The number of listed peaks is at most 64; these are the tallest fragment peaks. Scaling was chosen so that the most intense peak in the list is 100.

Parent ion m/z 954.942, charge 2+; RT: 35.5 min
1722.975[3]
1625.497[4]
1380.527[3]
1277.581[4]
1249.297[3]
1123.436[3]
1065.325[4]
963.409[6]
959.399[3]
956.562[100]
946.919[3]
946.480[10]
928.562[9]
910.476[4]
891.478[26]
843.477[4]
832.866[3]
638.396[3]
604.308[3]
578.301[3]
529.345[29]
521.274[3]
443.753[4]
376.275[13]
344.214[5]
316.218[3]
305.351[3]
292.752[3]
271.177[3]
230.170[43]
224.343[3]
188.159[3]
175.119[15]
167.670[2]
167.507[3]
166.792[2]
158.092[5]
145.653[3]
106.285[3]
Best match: [TMT6plex]-NC[Carbamidomethyl]QSEDC[Carbamidomethyl]AADLQLR, 90%
Molecular formula: C72[13C]4H126N23[15N]O29S2
Calculated monoisotopic mass: 1907.8669 Da
Cleavages seen: 6 of 13
From protein: Integrin alpha-9 (Itga9, B8JK39)
Protein positions: 620-633
Organism: Mus musculus
Residues the ladder does not order: C2-Q3, S4-D6, A8-D10, L11-L13
What each peak is: cleaved tag 230.170; y4 529.345; y1 175.119; y8 946.480; b6 963.409; b1 344.214; y1-NH3 158.092; y11 1277.581; b7 1123.436; a1 316.218; a3 604.308; b10 1380.527; y2-NH3 271.177

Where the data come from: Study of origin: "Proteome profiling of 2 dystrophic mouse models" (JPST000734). The sample is from Mus musculus. Sample details: strain: C57BL/6 background; material: tibialis anterior muscle; health: mixed: healthy and Duchenne muscular dystrophy models; time: 16 weeks of age; multiplexed genotypes: wild type, mdx, mdx52 (3 mice each); fraction: IEF fraction 17. Proteins were digested with trypsin. Fragmentation was carried out by HCD, with Q Exactive as the instrument.